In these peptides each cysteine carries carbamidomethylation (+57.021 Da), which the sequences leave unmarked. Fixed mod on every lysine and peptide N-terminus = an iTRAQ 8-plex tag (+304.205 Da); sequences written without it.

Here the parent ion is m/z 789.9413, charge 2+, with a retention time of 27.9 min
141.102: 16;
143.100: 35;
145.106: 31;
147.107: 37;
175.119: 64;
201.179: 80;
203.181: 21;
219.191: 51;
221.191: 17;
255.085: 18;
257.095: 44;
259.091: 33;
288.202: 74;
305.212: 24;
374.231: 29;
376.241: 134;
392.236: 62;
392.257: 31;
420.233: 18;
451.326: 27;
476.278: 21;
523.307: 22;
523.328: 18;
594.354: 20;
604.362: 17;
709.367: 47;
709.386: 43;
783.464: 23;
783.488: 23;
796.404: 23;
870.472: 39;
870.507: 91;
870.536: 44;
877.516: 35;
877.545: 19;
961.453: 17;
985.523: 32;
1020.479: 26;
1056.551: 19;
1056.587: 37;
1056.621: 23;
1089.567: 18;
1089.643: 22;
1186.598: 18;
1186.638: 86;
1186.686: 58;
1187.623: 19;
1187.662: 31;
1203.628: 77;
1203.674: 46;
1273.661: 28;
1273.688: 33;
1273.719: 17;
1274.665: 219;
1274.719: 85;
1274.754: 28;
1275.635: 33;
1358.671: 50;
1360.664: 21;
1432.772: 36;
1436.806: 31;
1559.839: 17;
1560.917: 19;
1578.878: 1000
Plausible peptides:
- AFADSPIVGEIR - 99%
Chemical formula: C64[13C]7H115N18[15N]O21
Theoretical neutral mass: 1577.8720 Da
Precursor mass error: -2.5 ppm
Backbone bonds with an ion: 7 of 11
Taxon: Arachis hypogaea
Measured neutral mass: 1577.868 Da
Ion assignments:
- 1578.88: precursor
- 376.24: b(1)
- 870.51: y(8)
- 1203.63: y(11)
- 288.20: y(2)
- 175.12: y(1)
- 392.24: y(7)^2+
- 709.39: b(4)
- 985.52: y(9)
- 1273.66: b(10)-H2O
- 305.21: tag ion
- 796.40: b(5)
- 783.46: y(7)
- 594.35: b(3)
- 1056.55: y(10)
- 1186.60: y(11)-NH3
- 523.33: b(2)

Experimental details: Species of origin: Arachis hypogaea. Protein cleavage by trypsin. What were the spectra measured on? TripleTOF 5600.